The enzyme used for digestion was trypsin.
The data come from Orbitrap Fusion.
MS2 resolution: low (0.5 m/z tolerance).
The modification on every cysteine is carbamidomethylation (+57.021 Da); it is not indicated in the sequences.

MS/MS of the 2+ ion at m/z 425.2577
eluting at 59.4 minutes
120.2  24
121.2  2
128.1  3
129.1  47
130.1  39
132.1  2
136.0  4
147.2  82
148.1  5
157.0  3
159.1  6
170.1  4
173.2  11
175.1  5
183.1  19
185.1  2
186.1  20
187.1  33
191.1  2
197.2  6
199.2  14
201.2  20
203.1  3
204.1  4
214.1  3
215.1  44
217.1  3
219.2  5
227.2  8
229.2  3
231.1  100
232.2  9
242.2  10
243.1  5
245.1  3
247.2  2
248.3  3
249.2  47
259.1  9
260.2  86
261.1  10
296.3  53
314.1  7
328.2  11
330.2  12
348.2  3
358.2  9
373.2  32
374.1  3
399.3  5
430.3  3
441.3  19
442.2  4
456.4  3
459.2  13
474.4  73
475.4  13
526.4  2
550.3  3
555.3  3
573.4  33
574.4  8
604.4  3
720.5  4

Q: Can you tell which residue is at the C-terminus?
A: It is lysine (K).

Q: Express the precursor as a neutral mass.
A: (m/z − 1.00728) × 2 = 848.501 Da.

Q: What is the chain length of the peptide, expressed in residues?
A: A total of 7 residues.

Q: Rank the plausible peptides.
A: EFVTLLK [99%]

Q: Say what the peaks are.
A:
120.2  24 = Imm-F
121.2  2 = ?
128.1  3 = ?
129.1  47 = y1-H2O
130.1  39 = ?
132.1  2 = ?
136.0  4 = ?
147.2  82 = y1
148.1  5 = ?
157.0  3 = ?
159.1  6 = ?
170.1  4 = ?
173.2  11 = ?
175.1  5 = ?
183.1  19 = ?
185.1  2 = ?
186.1  20 = ?
187.1  33 = ?
191.1  2 = ?
197.2  6 = ?
199.2  14 = ?
201.2  20 = ?
203.1  3 = ?
204.1  4 = ?
214.1  3 = ?
215.1  44 = ?
217.1  3 = ?
219.2  5 = ?
227.2  8 = ?
229.2  3 = ?
231.1  100 = ?
232.2  9 = ?
242.2  10 = y2-H2O
243.1  5 = ?
245.1  3 = ?
247.2  2 = ?
248.3  3 = ?
249.2  47 = a2
259.1  9 = b2-H2O
260.2  86 = y2
261.1  10 = ?
296.3  53 = ?
314.1  7 = ?
328.2  11 = ?
330.2  12 = ?
348.2  3 = a3
358.2  9 = b3-H2O
373.2  32 = y3
374.1  3 = y3 13C
399.3  5 = ?
430.3  3 = ?
441.3  19 = ?
442.2  4 = ?
456.4  3 = y4-H2O
459.2  13 = b4-H2O
474.4  73 = y4
475.4  13 = y4 13C
526.4  2 = ?
550.3  3 = ?
555.3  3 = y5-H2O
573.4  33 = y5
574.4  8 = y5 13C
604.4  3 = ?
720.5  4 = y6